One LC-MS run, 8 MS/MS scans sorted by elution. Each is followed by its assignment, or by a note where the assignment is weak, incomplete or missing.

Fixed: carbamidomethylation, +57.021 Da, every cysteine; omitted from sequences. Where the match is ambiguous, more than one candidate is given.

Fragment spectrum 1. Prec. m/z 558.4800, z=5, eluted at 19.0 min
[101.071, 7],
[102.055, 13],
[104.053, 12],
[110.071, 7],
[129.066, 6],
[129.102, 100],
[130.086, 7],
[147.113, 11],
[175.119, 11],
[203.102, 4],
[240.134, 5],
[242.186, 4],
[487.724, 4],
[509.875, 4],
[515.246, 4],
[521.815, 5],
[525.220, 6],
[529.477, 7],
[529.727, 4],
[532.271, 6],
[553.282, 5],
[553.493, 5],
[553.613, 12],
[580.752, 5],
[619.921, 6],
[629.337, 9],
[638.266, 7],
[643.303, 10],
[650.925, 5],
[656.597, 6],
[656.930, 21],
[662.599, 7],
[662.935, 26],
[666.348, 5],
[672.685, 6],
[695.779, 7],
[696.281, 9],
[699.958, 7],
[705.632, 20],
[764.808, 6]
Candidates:
  KQEEQMETEQQNKDEGKKPEVKK - uncertain
Neutral mass: 2787.364 Da
Identified fragments:
[101.071, 7] <Q immonium>,
[102.055, 13] <E immonium>,
[104.053, 12] <M immonium>,
[110.071, 7] <n/a>,
[129.066, 6] <n/a>,
[129.102, 100] <y1-H2O>,
[130.086, 7] <y1-NH3>,
[147.113, 11] <y1>,
[175.119, 11] <n/a>,
[203.102, 4] <n/a>,
[240.134, 5] <b2-NH3>,
[242.186, 4] <n/a>,
[487.724, 4] <n/a>,
[509.875, 4] <n/a>,
[515.246, 4] <b4>,
[521.815, 5] <y9(2+)>,
[525.220, 6] <n/a>,
[529.477, 7] <n/a>,
[529.727, 4] <n/a>,
[532.271, 6] <n/a>,
[553.282, 5] <n/a>,
[553.493, 5] <n/a>,
[553.613, 12] <n/a>,
[580.752, 5] <n/a>,
[619.921, 6] <n/a>,
[629.337, 9] <y16(3+)>,
[638.266, 7] <n/a>,
[643.303, 10] <b5>,
[650.925, 5] <n/a>,
[656.597, 6] <n/a>,
[656.930, 21] <n/a>,
[662.599, 7] <n/a>,
[662.935, 26] <n/a>,
[666.348, 5] <n/a>,
[672.685, 6] <n/a>,
[695.779, 7] <n/a>,
[696.281, 9] <n/a>,
[699.958, 7] <n/a>,
[705.632, 20] <n/a>,
[764.808, 6] <n/a>

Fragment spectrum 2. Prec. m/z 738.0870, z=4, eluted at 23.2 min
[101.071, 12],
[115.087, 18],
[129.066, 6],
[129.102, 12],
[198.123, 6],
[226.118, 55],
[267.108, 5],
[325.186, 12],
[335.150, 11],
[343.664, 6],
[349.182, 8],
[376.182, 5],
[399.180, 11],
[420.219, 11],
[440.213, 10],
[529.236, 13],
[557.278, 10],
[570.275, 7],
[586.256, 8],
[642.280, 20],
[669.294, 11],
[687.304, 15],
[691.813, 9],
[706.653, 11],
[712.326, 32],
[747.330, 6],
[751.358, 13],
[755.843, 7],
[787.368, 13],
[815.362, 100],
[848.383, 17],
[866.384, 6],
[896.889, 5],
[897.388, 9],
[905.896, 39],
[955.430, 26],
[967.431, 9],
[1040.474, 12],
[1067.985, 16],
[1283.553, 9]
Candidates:
  RQEDGTQPQVN(deam)GQQVGCVTDGHHASSR - secure
Molecular formula: C116H185N43O46S; Precursor error: +0.3 ppm; Matched intensity: 90%; Bonds covered: 16 of 26; From protein: Ubiquitin carboxyl-terminal hydrolase 36 (USP36, Q9P275); Protein positions: 887-913; Neutral mass: 2948.319 Da; Order not fixed by the main ion series: R1-D4, P8-Q9, G12-Q13, G16-V18, G21-H22, S25-R27
Identified fragments:
[101.071, 12] <Q immonium>,
[115.087, 18] <n/a>,
[129.066, 6] <n/a>,
[129.102, 12] <n/a>,
[198.123, 6] <QP-CO internal>,
[226.118, 55] <QP internal>,
[267.108, 5] <n/a>,
[325.186, 12] <PQV internal>,
[335.150, 11] <b6-H2O(2+)>,
[343.664, 6] <n/a>,
[349.182, 8] <y3>,
[376.182, 5] <y7(2+)>,
[399.180, 11] <b7-H2O(2+)>,
[420.219, 11] <y4>,
[440.213, 10] <PQVN(deam) internal>,
[529.236, 13] <b4>,
[557.278, 10] <y5>,
[570.275, 7] <b10(2+)>,
[586.256, 8] <b5>,
[642.280, 20] <y12(2+)>,
[669.294, 11] <b6-H2O>,
[687.304, 15] <b6>,
[691.813, 9] <y13(2+)>,
[706.653, 11] <n/a>,
[712.326, 32] <y20(3+)>,
[747.330, 6] <y14-NH3(2+)>,
[751.358, 13] <y7>,
[755.843, 7] <y14(2+)>,
[787.368, 13] <a7>,
[815.362, 100] <b7>,
[848.383, 17] <y16(2+)>,
[866.384, 6] <y8>,
[896.889, 5] <y17-H2O(2+)>,
[897.388, 9] <y17-NH3(2+)>,
[905.896, 39] <y17(2+)>,
[955.430, 26] <y18(2+)>,
[967.431, 9] <y9>,
[1040.474, 12] <b9>,
[1067.985, 16] <y20(2+)>,
[1283.553, 9] <y12>

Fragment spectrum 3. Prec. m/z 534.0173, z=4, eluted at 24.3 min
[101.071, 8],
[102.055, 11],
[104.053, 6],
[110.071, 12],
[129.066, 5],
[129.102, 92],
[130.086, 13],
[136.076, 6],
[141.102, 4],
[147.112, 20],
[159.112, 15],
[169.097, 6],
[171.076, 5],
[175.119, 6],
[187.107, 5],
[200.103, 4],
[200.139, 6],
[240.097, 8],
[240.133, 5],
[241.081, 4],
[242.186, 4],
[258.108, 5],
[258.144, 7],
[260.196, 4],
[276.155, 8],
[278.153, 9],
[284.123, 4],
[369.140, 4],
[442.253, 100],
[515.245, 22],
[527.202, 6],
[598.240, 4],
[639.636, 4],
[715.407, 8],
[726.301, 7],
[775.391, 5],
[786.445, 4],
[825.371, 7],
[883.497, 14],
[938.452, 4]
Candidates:
  AKQEQEAKQKLEEDAEMK - uncertain
Neutral mass: 2132.040 Da
Identified fragments:
[101.071, 8] <Q immonium>,
[102.055, 11] <E immonium>,
[104.053, 6] <M immonium>,
[110.071, 12] <n/a>,
[129.066, 5] <n/a>,
[129.102, 92] <y1-H2O>,
[130.086, 13] <y1-NH3>,
[136.076, 6] <n/a>,
[141.102, 4] <n/a>,
[147.112, 20] <y1>,
[159.112, 15] <n/a>,
[169.097, 6] <n/a>,
[171.076, 5] <n/a>,
[175.119, 6] <n/a>,
[187.107, 5] <n/a>,
[200.103, 4] <n/a>,
[200.139, 6] <b2>,
[240.097, 8] <n/a>,
[240.133, 5] <n/a>,
[241.081, 4] <n/a>,
[242.186, 4] <n/a>,
[258.108, 5] <n/a>,
[258.144, 7] <n/a>,
[260.196, 4] <n/a>,
[276.155, 8] <n/a>,
[278.153, 9] <y2>,
[284.123, 4] <n/a>,
[369.140, 4] <n/a>,
[442.253, 100] <n/a>,
[515.245, 22] <n/a>,
[527.202, 6] <n/a>,
[598.240, 4] <n/a>,
[639.636, 4] <n/a>,
[715.407, 8] <n/a>,
[726.301, 7] <n/a>,
[775.391, 5] <n/a>,
[786.445, 4] <n/a>,
[825.371, 7] <n/a>,
[883.497, 14] <n/a>,
[938.452, 4] <n/a>

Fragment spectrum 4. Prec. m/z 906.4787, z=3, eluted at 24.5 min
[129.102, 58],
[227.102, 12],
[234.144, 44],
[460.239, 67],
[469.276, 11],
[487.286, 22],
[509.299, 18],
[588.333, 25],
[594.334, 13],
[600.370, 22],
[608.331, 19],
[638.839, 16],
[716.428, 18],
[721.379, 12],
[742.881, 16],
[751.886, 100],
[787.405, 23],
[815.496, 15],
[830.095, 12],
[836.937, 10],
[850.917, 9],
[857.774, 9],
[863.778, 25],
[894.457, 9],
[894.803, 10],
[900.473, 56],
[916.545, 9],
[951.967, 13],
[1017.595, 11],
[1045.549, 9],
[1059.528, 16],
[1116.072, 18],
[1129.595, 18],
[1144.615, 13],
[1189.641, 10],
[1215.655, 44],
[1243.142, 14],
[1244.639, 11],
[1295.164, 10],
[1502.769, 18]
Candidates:
  KTASVLSKDDVAPESGDTTVKKPESK - secure
Molecular formula: C115H197N31O44; Precursor error: +0.4 ppm; Matched intensity: 95%; Bonds covered: 18 of 25; From protein: Ribosomal L1 domain-containing protein 1 (RSL1D1, O76021); Protein positions: 311-336; Neutral mass: 2716.414 Da; Order not fixed by the main ion series: A3-V5, S7-K8, P13-E14, G16-D17, P23-E24, S25-K26
Identified fragments:
[129.102, 58] <y1-H2O>,
[227.102, 12] <PE internal>,
[234.144, 44] <y2>,
[460.239, 67] <y4>,
[469.276, 11] <b5-H2O>,
[487.286, 22] <b5>,
[509.299, 18] <y9(2+)>,
[588.333, 25] <y5>,
[594.334, 13] <n/a>,
[600.370, 22] <b6>,
[608.331, 19] <b12(2+)>,
[638.839, 16] <y12(2+)>,
[716.428, 18] <y6>,
[721.379, 12] <b14(2+)>,
[742.881, 16] <y14-H2O(2+)>,
[751.886, 100] <y14(2+)>,
[787.405, 23] <y15(2+)>,
[815.496, 15] <b8>,
[830.095, 12] <y24(3+)>,
[836.937, 10] <y16(2+)>,
[850.917, 9] <b17(2+)>,
[857.774, 9] <n/a>,
[863.778, 25] <y25(3+)>,
[894.457, 9] <y17(2+)>,
[894.803, 10] <n/a>,
[900.473, 56] <precursor-H2O(3+)>,
[916.545, 9] <y8>,
[951.967, 13] <b19(2+)>,
[1017.595, 11] <y9>,
[1045.549, 9] <b10>,
[1059.528, 16] <y20(2+)>,
[1116.072, 18] <y21(2+)>,
[1129.595, 18] <b22(2+)>,
[1144.615, 13] <b11>,
[1189.641, 10] <y11>,
[1215.655, 44] <b12>,
[1243.142, 14] <n/a>,
[1244.639, 11] <y24(2+)>,
[1295.164, 10] <y25(2+)>,
[1502.769, 18] <y14>

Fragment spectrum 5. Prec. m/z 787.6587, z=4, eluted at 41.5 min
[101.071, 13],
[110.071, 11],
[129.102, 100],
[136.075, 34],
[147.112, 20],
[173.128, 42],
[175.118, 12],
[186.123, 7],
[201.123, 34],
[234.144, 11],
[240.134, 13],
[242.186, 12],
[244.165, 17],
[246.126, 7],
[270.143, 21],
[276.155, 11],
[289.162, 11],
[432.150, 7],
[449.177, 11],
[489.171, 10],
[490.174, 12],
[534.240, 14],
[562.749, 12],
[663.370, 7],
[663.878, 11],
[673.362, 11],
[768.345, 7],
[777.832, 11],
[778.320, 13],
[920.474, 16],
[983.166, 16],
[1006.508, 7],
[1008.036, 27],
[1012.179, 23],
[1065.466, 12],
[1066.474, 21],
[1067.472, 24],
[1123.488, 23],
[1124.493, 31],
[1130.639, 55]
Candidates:
  LSSTTQN(deam)NTGKPATSSANQKPVGLTGLATSSK - outside chance
  LSSTTQNN(deam)TGKPATSSANQKPVGLTGLATSSK - outside chance
  LSSTTQ(deam)NNTGKPATSSANQKPVGLTGLATSSK - outside chance
Too few site-determining ions to place the modification firmly.
From protein: Integrator complex subunit 12 (INTS12, Q96CB8); Protein positions: 310-341; Neutral mass: 3146.606 Da
Identified fragments under the best match:
[101.071, 13] <Q immonium>,
[110.071, 11] <n/a>,
[129.102, 100] <y1-H2O>,
[136.075, 34] <n/a>,
[147.112, 20] <y1>,
[173.128, 42] <a2>,
[175.118, 12] <n/a>,
[186.123, 7] <n/a>,
[201.123, 34] <b2>,
[234.144, 11] <y2>,
[240.134, 13] <n/a>,
[242.186, 12] <n/a>,
[244.165, 17] <n/a>,
[246.126, 7] <n/a>,
[270.143, 21] <b3-H2O>,
[276.155, 11] <n/a>,
[289.162, 11] <n/a>,
[432.150, 7] <n/a>,
[449.177, 11] <n/a>,
[489.171, 10] <n/a>,
[490.174, 12] <n/a>,
[534.240, 14] <n/a>,
[562.749, 12] <n/a>,
[663.370, 7] <y7>,
[663.878, 11] <n/a>,
[673.362, 11] <n/a>,
[768.345, 7] <n/a>,
[777.832, 11] <n/a>,
[778.320, 13] <n/a>,
[920.474, 16] <y28(3+)>,
[983.166, 16] <y30(3+)>,
[1006.508, 7] <n/a>,
[1008.036, 27] <y21(2+)>,
[1012.179, 23] <y31(3+)>,
[1065.466, 12] <n/a>,
[1066.474, 21] <n/a>,
[1067.472, 24] <n/a>,
[1123.488, 23] <n/a>,
[1124.493, 31] <n/a>,
[1130.639, 55] <y12>

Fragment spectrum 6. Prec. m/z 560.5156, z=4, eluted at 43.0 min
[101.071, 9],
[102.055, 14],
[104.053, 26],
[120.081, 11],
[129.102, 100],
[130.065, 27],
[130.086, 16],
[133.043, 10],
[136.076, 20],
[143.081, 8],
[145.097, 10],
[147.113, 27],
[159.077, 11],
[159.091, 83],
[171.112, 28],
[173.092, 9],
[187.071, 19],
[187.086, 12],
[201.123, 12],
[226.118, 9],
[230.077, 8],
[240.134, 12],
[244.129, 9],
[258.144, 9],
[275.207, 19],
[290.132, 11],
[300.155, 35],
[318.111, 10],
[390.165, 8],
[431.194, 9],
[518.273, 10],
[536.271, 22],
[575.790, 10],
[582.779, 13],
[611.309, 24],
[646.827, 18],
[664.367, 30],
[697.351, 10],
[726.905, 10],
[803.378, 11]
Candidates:
  LGEMWNN(deam)TAADDKQPYEKK - uncertain
  LGEMWN(deam)NTAADDKQPYEKK - outside chance
  LGEMWNNTAADDKQPYEKK selected as M+1 - outside chance
From protein: High mobility group protein B1 (HMGB1, P09429); Protein positions: 129-147; Neutral mass: 2238.033 Da
Identified fragments under the best match:
[101.071, 9] <Q immonium>,
[102.055, 14] <E immonium>,
[104.053, 26] <M immonium>,
[120.081, 11] <n/a>,
[129.102, 100] <y1-H2O>,
[130.065, 27] <n/a>,
[130.086, 16] <y1-NH3>,
[133.043, 10] <n/a>,
[136.076, 20] <Y immonium>,
[143.081, 8] <AA internal>,
[145.097, 10] <TA-CO internal>,
[147.113, 27] <y1>,
[159.077, 11] <GE-CO internal>,
[159.091, 83] <W immonium>,
[171.112, 28] <b2>,
[173.092, 9] <TA internal>,
[187.071, 19] <GE internal>,
[187.086, 12] <n/a>,
[201.123, 12] <n/a>,
[226.118, 9] <QP internal>,
[230.077, 8] <NN(deam) internal>,
[240.134, 12] <EK-H2O internal>,
[244.129, 9] <DK internal>,
[258.144, 9] <EK internal>,
[275.207, 19] <y2>,
[290.132, 11] <n/a>,
[300.155, 35] <b3>,
[318.111, 10] <GEM internal>,
[390.165, 8] <PYE internal>,
[431.194, 9] <b4>,
[518.273, 10] <y8(2+)>,
[536.271, 22] <n/a>,
[575.790, 10] <y9(2+)>,
[582.779, 13] <n/a>,
[611.309, 24] <y10(2+)>,
[646.827, 18] <y11(2+)>,
[664.367, 30] <y5>,
[697.351, 10] <y12(2+)>,
[726.905, 10] <n/a>,
[803.378, 11] <y14-NH3(2+)>

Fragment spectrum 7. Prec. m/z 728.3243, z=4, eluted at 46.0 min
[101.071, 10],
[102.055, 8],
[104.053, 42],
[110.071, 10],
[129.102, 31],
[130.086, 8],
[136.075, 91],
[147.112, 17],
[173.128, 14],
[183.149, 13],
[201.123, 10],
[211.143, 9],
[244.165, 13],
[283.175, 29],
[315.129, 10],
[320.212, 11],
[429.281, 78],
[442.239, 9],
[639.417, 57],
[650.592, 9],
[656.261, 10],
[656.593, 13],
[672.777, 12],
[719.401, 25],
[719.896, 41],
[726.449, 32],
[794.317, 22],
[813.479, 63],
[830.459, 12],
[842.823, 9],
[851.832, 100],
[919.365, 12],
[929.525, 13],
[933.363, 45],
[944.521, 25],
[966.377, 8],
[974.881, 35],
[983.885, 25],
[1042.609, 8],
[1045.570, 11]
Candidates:
  GRLDSSEMDHSENEDYTMSSPLPGKK - probable
Molecular formula: C119H188N34O47S2; Precursor error: -4.3 ppm; Matched intensity: 81%; Bonds covered: 11 of 25; From protein: Sister chromatid cohesion protein PDS5 homolog B (PDS5B, Q9NTI5); Protein positions: 1172-1197; Neutral mass: 2909.268 Da; Order not fixed by the main ion series: G1-D4, S5-E12, N13-E14, P21-L22, P23-K25
Identified fragments:
[101.071, 10] <n/a>,
[102.055, 8] <E immonium>,
[104.053, 42] <M immonium>,
[110.071, 10] <H immonium>,
[129.102, 31] <y1-H2O>,
[130.086, 8] <y1-NH3>,
[136.075, 91] <Y immonium>,
[147.112, 17] <y1>,
[173.128, 14] <n/a>,
[183.149, 13] <PL-CO internal>,
[201.123, 10] <n/a>,
[211.143, 9] <PL internal>,
[244.165, 13] <n/a>,
[283.175, 29] <PGK internal>,
[315.129, 10] <n/a>,
[320.212, 11] <y6(2+)>,
[429.281, 78] <y4>,
[442.239, 9] <b4>,
[639.417, 57] <y6>,
[650.592, 9] <n/a>,
[656.261, 10] <b17(3+)>,
[656.593, 13] <b17(3+)+i>,
[672.777, 12] <b12(2+)>,
[719.401, 25] <n/a>,
[719.896, 41] <n/a>,
[726.449, 32] <y7>,
[794.317, 22] <b14(2+)>,
[813.479, 63] <y8>,
[830.459, 12] <n/a>,
[842.823, 9] <b15-H2O(2+)>,
[851.832, 100] <b15(2+)>,
[919.365, 12] <n/a>,
[929.525, 13] <n/a>,
[933.363, 45] <b16(2+)>,
[944.521, 25] <y9>,
[966.377, 8] <n/a>,
[974.881, 35] <b17-H2O(2+)>,
[983.885, 25] <b17(2+)>,
[1042.609, 8] <n/a>,
[1045.570, 11] <y10>

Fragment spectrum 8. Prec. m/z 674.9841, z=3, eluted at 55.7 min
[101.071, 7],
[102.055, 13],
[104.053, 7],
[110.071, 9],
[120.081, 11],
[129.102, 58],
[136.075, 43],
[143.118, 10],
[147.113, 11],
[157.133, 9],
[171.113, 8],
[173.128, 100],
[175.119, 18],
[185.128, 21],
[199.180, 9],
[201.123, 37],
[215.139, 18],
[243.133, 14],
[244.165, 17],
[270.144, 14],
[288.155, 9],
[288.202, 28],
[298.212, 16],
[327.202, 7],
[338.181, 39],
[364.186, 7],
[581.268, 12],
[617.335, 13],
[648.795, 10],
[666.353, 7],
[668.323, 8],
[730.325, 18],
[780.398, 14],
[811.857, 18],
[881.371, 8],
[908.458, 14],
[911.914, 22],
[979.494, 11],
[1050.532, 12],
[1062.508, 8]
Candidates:
  SISLYYTGEKGQN(deam)QDYR - favoured
  SISLYYTGEKGQ(deam)NQDYR - outside chance
Too few site-determining ions to place the modification firmly.
From protein: Nucleolin (NCL, P19338); Protein positions: 458-474; Neutral mass: 2021.930 Da
Identified fragments under the best match:
[101.071, 7] <Q immonium>,
[102.055, 13] <E immonium>,
[104.053, 7] <n/a>,
[110.071, 9] <n/a>,
[120.081, 11] <n/a>,
[129.102, 58] <n/a>,
[136.075, 43] <Y immonium>,
[143.118, 10] <n/a>,
[147.113, 11] <n/a>,
[157.133, 9] <n/a>,
[171.113, 8] <n/a>,
[173.128, 100] <a2>,
[175.119, 18] <y1>,
[185.128, 21] <n/a>,
[199.180, 9] <n/a>,
[201.123, 37] <b2>,
[215.139, 18] <n/a>,
[243.133, 14] <n/a>,
[244.165, 17] <n/a>,
[270.144, 14] <b3-H2O>,
[288.155, 9] <b3>,
[288.202, 28] <n/a>,
[298.212, 16] <n/a>,
[327.202, 7] <n/a>,
[338.181, 39] <y2>,
[364.186, 7] <SLY internal>,
[581.268, 12] <y4>,
[617.335, 13] <n/a>,
[648.795, 10] <y11(2+)>,
[666.353, 7] <n/a>,
[668.323, 8] <n/a>,
[730.325, 18] <y12(2+)>,
[780.398, 14] <n/a>,
[811.857, 18] <y13(2+)>,
[881.371, 8] <y7>,
[908.458, 14] <n/a>,
[911.914, 22] <y15(2+)>,
[979.494, 11] <n/a>,
[1050.532, 12] <n/a>,
[1062.508, 8] <n/a>

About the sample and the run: The sample was sourced from Homo sapiens. Experimental condition: method: strong cation exchange fractionation; extract: strong cation exchange peptide fraction; fraction: SCX fraction 5. Proteins were digested with trypsin. Frag. method: HCD.